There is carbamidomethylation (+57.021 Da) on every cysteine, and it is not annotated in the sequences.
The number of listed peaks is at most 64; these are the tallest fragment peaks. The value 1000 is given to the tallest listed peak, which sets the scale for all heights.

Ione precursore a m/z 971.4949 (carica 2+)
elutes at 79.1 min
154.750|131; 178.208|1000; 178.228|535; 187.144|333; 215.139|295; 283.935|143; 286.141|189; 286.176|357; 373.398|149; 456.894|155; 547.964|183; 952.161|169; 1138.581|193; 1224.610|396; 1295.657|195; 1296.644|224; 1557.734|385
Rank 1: TIAVDFASEDIYDK(+114.04)IK
Estimated confidence: 0.70
Also possible: TIAVDFASEDIYDKIK(+114.04) (confidence 0.20)
Precursor neutral mass: 1940.975 Da
Interpreted peaks (top candidate):
1224.61,y9
1295.66,y10 +A
1557.73,y12 +DF
215.14,b2 +TI
286.18,b3 +A
187.14,a2
286.14,internal AVD

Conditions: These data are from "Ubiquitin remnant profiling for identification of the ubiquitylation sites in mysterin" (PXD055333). Source species: Homo sapiens. The protease used was trypsin. MS/MS on Orbitrap Fusion Lumos, fragmentation by HCD.